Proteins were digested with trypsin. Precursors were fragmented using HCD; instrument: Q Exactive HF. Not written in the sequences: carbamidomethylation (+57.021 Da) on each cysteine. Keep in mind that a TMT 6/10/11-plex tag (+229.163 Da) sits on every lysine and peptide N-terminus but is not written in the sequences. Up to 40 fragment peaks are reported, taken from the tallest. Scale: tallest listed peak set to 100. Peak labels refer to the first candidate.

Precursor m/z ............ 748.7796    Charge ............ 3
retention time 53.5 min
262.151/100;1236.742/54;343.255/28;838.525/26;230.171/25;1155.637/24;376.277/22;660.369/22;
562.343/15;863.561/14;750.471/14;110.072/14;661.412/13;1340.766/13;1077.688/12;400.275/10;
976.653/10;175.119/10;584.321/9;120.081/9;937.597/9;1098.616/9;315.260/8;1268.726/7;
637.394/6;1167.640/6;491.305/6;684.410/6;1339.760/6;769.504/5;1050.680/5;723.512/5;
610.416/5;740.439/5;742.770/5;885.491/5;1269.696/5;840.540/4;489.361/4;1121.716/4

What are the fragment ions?
110.07 [imm(H)], 120.08 [imm(F)], 230.17 [intact tag], 315.26 [a1], 343.26 [b1], 376.28 [y1], 491.31 [y2], 562.34 [y3], 584.32 [y9 2+], 637.39 [b3], 661.41 [y4], 740.44 [b11-NH3 2+], 742.77 [precursor-H2O 3+], 750.47 [b4], 863.56 [b5], 885.49 [y6], 976.65 [b6], 1077.69 [b7], 1167.64 [y9]

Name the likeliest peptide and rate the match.
1) LFFILLTPANHSVADK: high, 99%
Likely co-fragmented peptide: LGPLLDVLADSR, 2+, precursor 749.45. Ions: 175.12 [y1], 262.15 [y2], 400.28 [b2], 610.42 [b4], 660.37 [y6], 838.53 [b6], 937.60 [b7], 1050.68 [b8], 1098.62 [y10], 1121.72 [b9], 1155.64 [y11], 1236.74 [b10]